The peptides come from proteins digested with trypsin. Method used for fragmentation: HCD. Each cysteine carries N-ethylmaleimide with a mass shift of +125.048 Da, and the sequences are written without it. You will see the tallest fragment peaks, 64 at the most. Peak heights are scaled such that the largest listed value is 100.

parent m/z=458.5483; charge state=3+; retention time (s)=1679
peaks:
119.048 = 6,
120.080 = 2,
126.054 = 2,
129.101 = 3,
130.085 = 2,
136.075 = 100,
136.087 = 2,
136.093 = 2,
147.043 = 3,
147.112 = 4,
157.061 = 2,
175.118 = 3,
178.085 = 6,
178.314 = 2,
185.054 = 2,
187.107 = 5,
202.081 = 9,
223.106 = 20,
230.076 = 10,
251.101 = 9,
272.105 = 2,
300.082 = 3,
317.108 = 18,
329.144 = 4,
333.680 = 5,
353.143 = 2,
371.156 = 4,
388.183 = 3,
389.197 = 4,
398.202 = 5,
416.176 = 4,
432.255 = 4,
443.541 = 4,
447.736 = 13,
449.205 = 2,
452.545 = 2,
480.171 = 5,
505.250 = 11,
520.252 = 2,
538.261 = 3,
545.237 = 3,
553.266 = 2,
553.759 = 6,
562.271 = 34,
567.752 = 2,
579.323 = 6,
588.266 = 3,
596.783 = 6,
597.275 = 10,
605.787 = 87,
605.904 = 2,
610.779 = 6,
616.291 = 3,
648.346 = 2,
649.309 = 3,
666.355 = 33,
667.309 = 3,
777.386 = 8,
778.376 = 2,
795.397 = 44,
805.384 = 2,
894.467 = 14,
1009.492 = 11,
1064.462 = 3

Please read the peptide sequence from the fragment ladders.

The precursor at m/z 458.5483 with charge 3+ has a neutral mass of 1372.623 Da.

The y ions, taken from the C-terminus, build up from water plus a proton (19.018):
y1 147.112: +128.094 = K
y3 432.255: +285.143 = possibly E + R, or V + W
y4 579.323: +147.068 = F
y5 666.355: +87.032 = S
y6 795.397: +129.042 = E
y7 894.467: +99.070 = V
y8 1009.492: +115.025 = D
Last y ion to whole peptide (MH+): 364.14 = an unresolved gap

b ladder from the N-terminus, baseline proton = 1.007:
b2 251.101: +250.094 = possibly S + Y
b4 480.171: +229.070 = possibly D + N

The complement of y 1009.492 lies 114.04 from b 251.101: N

What the steps support is (250.094 Da)NDVESF(285.143 Da)K; they leave the rest open.

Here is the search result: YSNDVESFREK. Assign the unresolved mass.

The gap of 250.094 is YS, calculated 250.095.
The gap of 285.143 is RE, calculated 285.144.
The whole peptide comes to 1372.626 Da, against 1372.623 measured.

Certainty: almost certain, 99%
Matched peaks:
mz,ion
120.080,imm F
129.101,y_1-H2O
130.085,y_1-NH3
136.075,imm Y
147.112,y_1
202.081,int. SN
223.106,a_2
230.076,int. ND
251.101,b_2
317.108,int. SND
329.144,int. NDV
333.680,y_5++
389.197,y_6-H2O++
398.202,y_6++
416.176,int. SNDV
432.255,y_3
447.736,y_7++
452.545,p-H2O+++
480.171,b_4
505.250,y_8++
520.252,int. ESFR
553.266,y_9-H2O++
553.759,y_9-NH3++
562.271,y_9++
579.323,y_4
596.783,y_10-H2O++
597.275,y_10-NH3++
605.787,y_10++
648.346,y_5-H2O
666.355,y_5
777.386,y_6-H2O
778.376,y_6-NH3
795.397,y_6
894.467,y_7
1009.492,y_8